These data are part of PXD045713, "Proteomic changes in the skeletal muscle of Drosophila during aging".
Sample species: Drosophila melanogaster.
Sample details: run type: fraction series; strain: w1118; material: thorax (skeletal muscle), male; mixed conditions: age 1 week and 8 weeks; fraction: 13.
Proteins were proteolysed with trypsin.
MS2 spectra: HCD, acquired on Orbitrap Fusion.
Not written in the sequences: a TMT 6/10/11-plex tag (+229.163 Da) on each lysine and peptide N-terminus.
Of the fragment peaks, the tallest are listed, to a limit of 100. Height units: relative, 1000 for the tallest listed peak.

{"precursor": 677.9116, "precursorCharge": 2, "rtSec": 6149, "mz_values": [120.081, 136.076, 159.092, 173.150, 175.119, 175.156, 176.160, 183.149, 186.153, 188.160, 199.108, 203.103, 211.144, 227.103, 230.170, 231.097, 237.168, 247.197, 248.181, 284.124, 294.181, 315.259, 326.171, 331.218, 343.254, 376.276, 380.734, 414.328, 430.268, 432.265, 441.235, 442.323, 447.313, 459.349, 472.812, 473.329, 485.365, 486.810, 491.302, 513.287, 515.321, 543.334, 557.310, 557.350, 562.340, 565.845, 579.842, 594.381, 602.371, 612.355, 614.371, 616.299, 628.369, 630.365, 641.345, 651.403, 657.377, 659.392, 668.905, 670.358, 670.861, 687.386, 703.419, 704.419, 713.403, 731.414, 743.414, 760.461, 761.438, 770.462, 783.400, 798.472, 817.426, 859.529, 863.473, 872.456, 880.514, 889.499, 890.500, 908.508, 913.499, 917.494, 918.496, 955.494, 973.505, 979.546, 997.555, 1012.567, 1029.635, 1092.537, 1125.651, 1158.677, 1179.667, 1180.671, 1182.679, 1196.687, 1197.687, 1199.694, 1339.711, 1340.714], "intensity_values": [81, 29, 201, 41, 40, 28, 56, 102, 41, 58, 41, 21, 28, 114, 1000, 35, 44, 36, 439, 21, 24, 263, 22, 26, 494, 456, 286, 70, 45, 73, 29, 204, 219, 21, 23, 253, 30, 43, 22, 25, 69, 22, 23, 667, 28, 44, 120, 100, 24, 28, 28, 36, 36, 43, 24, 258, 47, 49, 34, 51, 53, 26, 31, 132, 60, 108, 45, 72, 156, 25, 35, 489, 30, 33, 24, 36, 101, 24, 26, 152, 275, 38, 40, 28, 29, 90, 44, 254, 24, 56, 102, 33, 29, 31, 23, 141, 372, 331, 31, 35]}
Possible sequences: {"LVDFGFAK": "80%", "IVDFGFAK": "15%"}
Peak annotations, taking the likeliest candidate: 120.08 [immonium F] | 230.17 [intact tag] | 315.26 [a1+] | 343.25 [b1+] | 376.28 [y1+] | 414.33 [a2+] | 442.32 [b2+] | 447.31 [y2+] | 557.35 [b3+] | 594.38 [y3+] | 651.40 [y4+] | 668.91 [p-H2O++] | 704.42 [b4+] | 761.44 [b5+] | 798.47 [y5+] | 880.51 [a6+] | 890.50 [b6-H2O+] | 908.51 [b6+] | 913.50 [y6+] | 979.55 [b7+] | 1012.57 [y7+]